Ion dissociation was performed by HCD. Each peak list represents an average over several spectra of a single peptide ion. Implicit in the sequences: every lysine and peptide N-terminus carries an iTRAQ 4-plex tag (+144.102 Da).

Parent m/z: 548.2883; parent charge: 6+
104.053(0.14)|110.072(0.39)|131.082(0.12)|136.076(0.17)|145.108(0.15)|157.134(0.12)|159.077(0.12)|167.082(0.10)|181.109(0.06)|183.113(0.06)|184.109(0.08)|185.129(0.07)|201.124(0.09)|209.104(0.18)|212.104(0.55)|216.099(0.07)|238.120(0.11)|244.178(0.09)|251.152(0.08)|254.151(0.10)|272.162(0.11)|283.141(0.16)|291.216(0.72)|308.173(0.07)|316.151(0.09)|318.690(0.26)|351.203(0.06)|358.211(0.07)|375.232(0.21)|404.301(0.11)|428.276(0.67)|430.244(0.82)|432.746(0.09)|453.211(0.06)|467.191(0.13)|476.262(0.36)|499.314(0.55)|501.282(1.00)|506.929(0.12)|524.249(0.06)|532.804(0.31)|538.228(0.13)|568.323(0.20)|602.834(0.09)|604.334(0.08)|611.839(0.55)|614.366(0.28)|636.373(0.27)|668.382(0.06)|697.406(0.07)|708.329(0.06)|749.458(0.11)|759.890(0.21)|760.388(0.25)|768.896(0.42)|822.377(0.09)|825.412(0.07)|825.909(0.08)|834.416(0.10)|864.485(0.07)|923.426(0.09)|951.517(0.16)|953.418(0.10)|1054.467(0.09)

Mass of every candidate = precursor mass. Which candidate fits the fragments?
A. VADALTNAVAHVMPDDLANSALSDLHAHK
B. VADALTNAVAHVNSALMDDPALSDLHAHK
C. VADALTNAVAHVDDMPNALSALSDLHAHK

C, which is VADALTNAVAHVDDMPNALSALSDLHAHK.

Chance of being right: 0.99
Fragment assignments: b4 at 501.282, b3 at 430.244, y1 at 291.216, y2 at 428.276, int(PN) at 212.104, y10^2 at 611.839, y3 at 499.314, b14^2 at 768.896, imm H at 110.072, y7^2 at 476.262, y8^2 at 532.804, b5 at 614.366, y4 at 636.373, y4^2 at 318.690, b14-NH3^2 at 760.388, b14-H2O^2 at 759.890, y5^2 at 375.232, y9^2 at 568.323, int(AH) at 209.104, y7 at 951.517, int(PNA) at 283.141, cleaved tag at 145.108, imm M at 104.053, int(HVDD) at 467.191, int(SA-CO) at 131.082, int(SA) at 159.077, int(AL-CO) at 157.134, int(ALS) at 272.162, y5 at 749.458, b15^2 at 834.416, int(ALS-H2O) at 254.151, b1 at 244.178, int(LS) at 201.124, y6^2 at 432.746, int(LSD) at 316.151, y10-H2O^2 at 602.834, int(LH) at 251.152, int(PN-CO) at 184.109, b11^2 at 604.334, b15-NH3^2 at 825.909, int(TN) at 216.099, y6 at 864.485, int(VAH) at 308.173, b15-H2O^2 at 825.412, b6-H2O at 697.406, int(AL) at 185.129, y11^2 at 668.382, int(SDLH) at 453.211, int(LS-H2O) at 183.113, int(AH-CO) at 181.109